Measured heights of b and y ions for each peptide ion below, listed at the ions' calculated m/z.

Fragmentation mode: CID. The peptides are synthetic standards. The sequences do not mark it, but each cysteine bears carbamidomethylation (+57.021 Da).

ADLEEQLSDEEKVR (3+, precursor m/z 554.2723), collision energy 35
175.119 2 y1
187.071 45 b2
266.166 4 y4++
274.187 4 y2
300.155 50 b3
330.687 10 y5++
388.201 46 y6++
402.282 7 y3
429.198 57 b4
431.717 121 y7++
488.259 104 y8++
531.325 4 y4
552.288 1 y9++
558.241 1 b5
616.810 999 y10++
660.367 6 y5
681.331 488 y11++
686.299 15 b6
737.873 577 y12++
743.849 1 b13++
775.394 3 y6
795.386 92 y13++
799.383 23 b7
862.427 8 y7
886.415 7 b8
975.511 3 y8
1001.442 3 b9
1103.569 1 y9
1130.485 1 b10
1232.612 1 y10
1259.527 1 b11

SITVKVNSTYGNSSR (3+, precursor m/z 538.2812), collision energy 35
175.095 7 y3++
175.119 7 y1
201.123 140 b2
232.117 5 y4++
260.627 4 y5++
262.151 12 y2
265.171 3 b5++
302.171 22 b3
342.159 104 y6++
349.183 22 y3
371.727 5 b7++
392.683 34 y7++
401.239 16 b4
415.243 7 b8++
436.199 16 y8++
463.226 72 y4
493.220 22 y9++
520.247 584 y5
529.334 114 b5
547.298 58 b10++
575.809 38 b11++
628.403 12 b6
632.830 16 b12++
656.336 52 y12++
676.346 25 b13++
683.311 270 y6
706.860 999 y13++
719.862 11 b14++
742.446 21 b7
763.402 5 y14++
784.358 16 y7
829.478 17 b8
871.390 5 y8
930.525 59 b9
985.433 1 y9
1084.502 1 y10
1093.589 2 b10
1150.610 1 b11
1264.653 1 b12

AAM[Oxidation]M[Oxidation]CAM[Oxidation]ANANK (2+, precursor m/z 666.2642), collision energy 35
261.156 559 y2
290.117 988 b3
332.193 783 y3
368.176 71 y7++
446.236 898 y4
448.192 39 y8++
517.273 620 y5
595.227 999 y10++
630.746 404 y11++
735.345 902 y7
815.255 257 b7
886.293 198 b8
895.376 28 y8
1000.336 222 b9
1042.411 454 y9
1071.373 450 b10
1185.416 616 b11
1189.447 133 y10

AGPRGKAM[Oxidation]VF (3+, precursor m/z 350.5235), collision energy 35
129.066 24 b2
166.086 141 y1
191.614 1 b4++
220.124 3 b5++
226.119 1 b3
265.155 18 y2
284.172 4 b6++
306.165 4 y5++
319.690 6 b7++
334.675 9 y6++
382.220 4 b4
393.208 42 b8++
412.190 9 y3
412.726 4 y7++
439.241 2 b5
442.742 999 b9++
461.252 249 y8++
483.227 2 y4
489.763 73 y9++
567.336 2 b6
611.322 1 y5
638.373 2 b7
668.344 2 y6

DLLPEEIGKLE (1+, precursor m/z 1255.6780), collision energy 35
389.239 16 y3
439.255 3 b4
446.261 66 y4
559.345 72 y5
568.298 6 b5
688.388 57 y6
697.340 136 b6
810.424 214 b7
817.430 9 y7
867.446 82 b8
914.483 635 y8
995.541 117 b9
1027.567 106 y9
1108.625 999 b10
1140.651 229 y10

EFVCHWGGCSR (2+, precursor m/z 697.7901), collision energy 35
262.151 30 y2
277.118 93 b2
337.142 8 b5++
376.187 51 b3
422.182 56 y3
430.181 192 b6++
430.185 192 y7++
479.203 160 y4
487.203 37 b8++
510.200 430 y8++
536.217 999 b4
536.225 999 y5
559.735 426 y9++
567.218 30 b9++
633.269 408 y10++
673.276 274 b5
722.304 977 y6
859.356 989 b6
859.363 989 y7
916.377 86 b7
973.398 38 b8
1019.393 436 y8
1118.462 91 y9
1133.429 34 b9
1220.461 34 b10
1265.530 19 y10

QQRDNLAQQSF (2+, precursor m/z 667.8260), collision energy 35
253.118 137 y2
257.124 65 b2
378.193 28 b6++
381.177 264 y3
413.226 76 b3
477.741 145 b8++
509.235 235 y4
528.253 139 b4
541.771 437 b9++
580.273 286 y5
585.286 999 b10++
642.295 225 b5
693.357 21 y6
755.379 311 b6
807.400 42 y7
826.417 332 b7
922.427 24 y8
954.475 413 b8
1078.528 66 y9
1082.534 60 b9
1169.566 40 b10
1206.586 9 y10